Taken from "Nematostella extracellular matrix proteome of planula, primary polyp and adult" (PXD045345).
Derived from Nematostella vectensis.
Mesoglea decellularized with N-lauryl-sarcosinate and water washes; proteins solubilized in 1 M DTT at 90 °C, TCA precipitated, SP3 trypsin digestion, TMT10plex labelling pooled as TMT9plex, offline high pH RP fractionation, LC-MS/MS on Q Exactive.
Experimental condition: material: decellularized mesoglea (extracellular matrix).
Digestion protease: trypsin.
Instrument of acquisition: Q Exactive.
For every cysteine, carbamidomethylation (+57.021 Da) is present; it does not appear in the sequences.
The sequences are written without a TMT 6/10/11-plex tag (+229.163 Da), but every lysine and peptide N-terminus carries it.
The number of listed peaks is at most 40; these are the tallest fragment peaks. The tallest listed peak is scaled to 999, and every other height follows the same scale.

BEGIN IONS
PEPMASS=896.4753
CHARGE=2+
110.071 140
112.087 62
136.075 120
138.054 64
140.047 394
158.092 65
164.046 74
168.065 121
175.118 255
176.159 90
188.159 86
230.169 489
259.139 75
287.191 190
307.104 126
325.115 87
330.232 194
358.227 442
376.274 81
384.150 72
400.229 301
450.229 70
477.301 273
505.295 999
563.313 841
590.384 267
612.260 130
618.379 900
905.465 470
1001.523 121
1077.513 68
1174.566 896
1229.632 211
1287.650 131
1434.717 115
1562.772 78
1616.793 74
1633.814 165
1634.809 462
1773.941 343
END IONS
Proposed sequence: GAFLPGDNIDLSSTR
How sure: 0.99
Molecular formula: C75[13C]4H127N20[15N]O26
Monoisotopic mass: 1790.9366 Da
Precursor mass error: -0.3 ppm
Explained intensity: 72%
Backbone bonds with an ion: 10 of 14
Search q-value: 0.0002
Order not shown by the fragments: G6-D7, I9-D10, S12-T14
Annotated peaks: 112.087 [imm R-NH3], 158.092 [y1-NH3], 175.118 [y1], 230.169 [cleaved tag], 259.139 [y2-NH3], 287.191 [b1], 330.232 [a2], 358.227 [b2], 384.150 [internal-PGDN], 450.229 [y4], 477.301 [a3], 505.295 [b3], 563.313 [y5], 590.384 [a4], 612.260 [internal-PGDNID], 618.379 [b4], 905.465 [y8], 1001.523 [b8], 1077.513 [y10], 1174.566 [y11], 1229.632 [b10], 1287.650 [y12], 1434.717 [y13]